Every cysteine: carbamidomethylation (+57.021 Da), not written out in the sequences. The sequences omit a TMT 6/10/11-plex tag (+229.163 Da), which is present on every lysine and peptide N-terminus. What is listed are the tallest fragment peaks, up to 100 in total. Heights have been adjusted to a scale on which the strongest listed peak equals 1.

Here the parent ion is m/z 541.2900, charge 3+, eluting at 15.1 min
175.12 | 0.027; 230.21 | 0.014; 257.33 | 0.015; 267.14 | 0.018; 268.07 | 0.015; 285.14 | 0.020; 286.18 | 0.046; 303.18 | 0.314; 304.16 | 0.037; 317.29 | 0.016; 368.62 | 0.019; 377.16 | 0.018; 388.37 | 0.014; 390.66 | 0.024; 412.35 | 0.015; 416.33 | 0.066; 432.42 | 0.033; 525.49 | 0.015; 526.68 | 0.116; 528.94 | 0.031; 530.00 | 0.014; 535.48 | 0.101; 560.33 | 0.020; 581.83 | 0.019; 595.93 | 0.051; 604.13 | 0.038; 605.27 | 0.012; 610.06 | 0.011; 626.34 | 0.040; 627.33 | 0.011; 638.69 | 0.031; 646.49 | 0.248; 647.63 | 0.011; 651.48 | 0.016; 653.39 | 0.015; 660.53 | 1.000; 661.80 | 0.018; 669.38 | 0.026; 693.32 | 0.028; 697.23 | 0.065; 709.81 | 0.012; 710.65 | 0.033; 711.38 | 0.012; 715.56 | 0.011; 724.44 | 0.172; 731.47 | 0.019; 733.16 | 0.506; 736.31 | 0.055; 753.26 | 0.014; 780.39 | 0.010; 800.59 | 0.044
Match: SVPLATAPMAEQR and a sodium ion in place of a proton (+21.982 Da), position not fixed by the fragments [90%]
Species: Homo sapiens
Ions assigned: 175.12: y1 | 285.14: y2-18 | 286.18: y2-17 | 303.18: y2 | 416.33: b2 | 535.48: precursor-18^3+ | 604.13: y11^2+ | 626.34: b4 | 627.33: b4 M+1 | 660.53: b11^2+ | 724.44: b12^2+ | 736.31: y6-17

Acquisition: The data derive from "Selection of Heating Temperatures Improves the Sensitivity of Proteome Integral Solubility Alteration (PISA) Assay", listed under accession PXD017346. Sampled organism(s): Homo sapiens. Sample conditions: material: cell line lysate. The protease used was trypsin. MS2 spectra: CID, acquired on Orbitrap Fusion. Low-resolution MS/MS; allow 0.5 m/z on fragment masses.